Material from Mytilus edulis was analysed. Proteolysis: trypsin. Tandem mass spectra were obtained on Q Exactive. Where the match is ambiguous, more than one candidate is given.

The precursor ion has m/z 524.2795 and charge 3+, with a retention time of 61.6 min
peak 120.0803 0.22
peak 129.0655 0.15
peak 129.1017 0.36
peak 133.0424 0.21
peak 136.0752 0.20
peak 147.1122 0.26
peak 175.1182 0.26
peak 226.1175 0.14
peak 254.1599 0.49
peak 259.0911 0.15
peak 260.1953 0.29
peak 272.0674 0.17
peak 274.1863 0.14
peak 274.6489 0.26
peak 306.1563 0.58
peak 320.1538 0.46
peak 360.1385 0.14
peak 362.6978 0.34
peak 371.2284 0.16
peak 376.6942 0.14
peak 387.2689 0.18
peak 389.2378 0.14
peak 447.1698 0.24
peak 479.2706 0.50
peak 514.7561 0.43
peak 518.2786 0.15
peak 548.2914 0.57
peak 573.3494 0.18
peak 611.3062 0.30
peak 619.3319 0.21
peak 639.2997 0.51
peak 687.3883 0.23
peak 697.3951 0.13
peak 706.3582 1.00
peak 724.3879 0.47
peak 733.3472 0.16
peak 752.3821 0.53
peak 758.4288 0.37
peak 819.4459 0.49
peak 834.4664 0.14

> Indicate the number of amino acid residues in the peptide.
The peptide is 13 residues long.

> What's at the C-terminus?
The residue is lysine (K).

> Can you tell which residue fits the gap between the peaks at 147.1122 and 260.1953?
gap=113.0831; residue=leucine or isoleucine (L/I); residue mass=113.0841

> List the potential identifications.
PRPQC[Carbamidomethyl]LLSTEELK
Confidence in the match: secure

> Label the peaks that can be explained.
y_6	706.36
b_6	752.38
b_5	639.30
b_4	479.27
b_2	254.16
y_7	819.45
a_6	724.39
b_5²⁺	320.15
y_1-H2O	129.10
a_5	611.31
y_2	260.20
y_1	147.11
internal-STEE	447.17
y_5	619.33
immonium C(cam)	133.04
y_3-H2O	371.23
y_4	518.28
internal-EE	259.09
internal-PQ	226.12
internal-TEE	360.14
b_6²⁺	376.69
y_3	389.24

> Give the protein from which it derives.
Eukaryotic translation initiation factor 3 subunit B (MEDL_25390, A0A8S3RQG0), residues 595 to 607; the same sequence is also encoded elsewhere (other genes: 1).

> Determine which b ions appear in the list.
b2, b4, b5 and b6.

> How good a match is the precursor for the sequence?
The error is -1.1 ppm, given a calculated m/z of 524.2801.

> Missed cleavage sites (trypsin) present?
No site was missed.